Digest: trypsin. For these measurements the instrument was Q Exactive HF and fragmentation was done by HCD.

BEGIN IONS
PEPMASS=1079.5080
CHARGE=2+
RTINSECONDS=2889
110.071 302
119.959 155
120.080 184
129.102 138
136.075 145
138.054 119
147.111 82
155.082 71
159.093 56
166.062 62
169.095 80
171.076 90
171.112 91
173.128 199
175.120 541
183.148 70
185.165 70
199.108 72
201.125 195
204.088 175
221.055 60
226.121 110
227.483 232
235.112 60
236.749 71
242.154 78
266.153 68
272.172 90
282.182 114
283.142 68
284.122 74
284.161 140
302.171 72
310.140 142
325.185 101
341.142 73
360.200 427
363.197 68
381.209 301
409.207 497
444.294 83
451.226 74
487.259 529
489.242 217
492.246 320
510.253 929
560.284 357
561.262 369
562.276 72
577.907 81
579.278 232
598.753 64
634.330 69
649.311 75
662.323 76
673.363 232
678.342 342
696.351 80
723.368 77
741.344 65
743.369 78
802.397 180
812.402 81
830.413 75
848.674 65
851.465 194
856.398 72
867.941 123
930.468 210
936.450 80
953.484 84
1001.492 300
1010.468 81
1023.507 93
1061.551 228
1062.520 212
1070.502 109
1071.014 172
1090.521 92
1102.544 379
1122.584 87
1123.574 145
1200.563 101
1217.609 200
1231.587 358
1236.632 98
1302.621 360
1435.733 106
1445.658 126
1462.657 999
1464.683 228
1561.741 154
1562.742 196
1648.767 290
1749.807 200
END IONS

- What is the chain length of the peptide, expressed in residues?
  A total of 20 residues.

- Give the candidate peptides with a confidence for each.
  (pyro)-QPTVTSVC(cam)AETAQELAEGQR
Confidence: secure

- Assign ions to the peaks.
  171.112 is PT-CO internal | 173.128 is TV-CO internal | 175.120 is y1 | 199.108 is PT internal | 201.125 is TV internal | 284.161 is TVT-H2O internal | 302.171 is TVT internal | 310.140 is b3 | 360.200 is y3 | 409.207 is b4 | 489.242 is y4 | 492.246 is b5-H2O | 510.253 is b5 | 560.284 is y5 | 579.278 is b6-H2O | 673.363 is y6 | 678.342 is b7-H2O | 696.351 is b7 | 802.397 is y7 | 856.398 is b8 | 930.468 is y8 | 1001.492 is y9 | 1070.502 is parent-H2O 2+ | 1071.014 is parent-NH3 2+ | 1102.544 is y10 | 1231.587 is y11 | 1302.621 is y12 | 1445.658 is y13-NH3 | 1462.657 is y13 | 1561.741 is y14 | 1562.742 is y14 13C | 1648.767 is y15 | 1749.807 is y16

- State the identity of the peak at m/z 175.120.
  Peak m/z 175.120 -> y1: the last residue (R), charge 1+.

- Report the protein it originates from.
  PDZ and LIM domain 5 (PDLIM5, A0A3Q1N6S6), residues 206 to 225.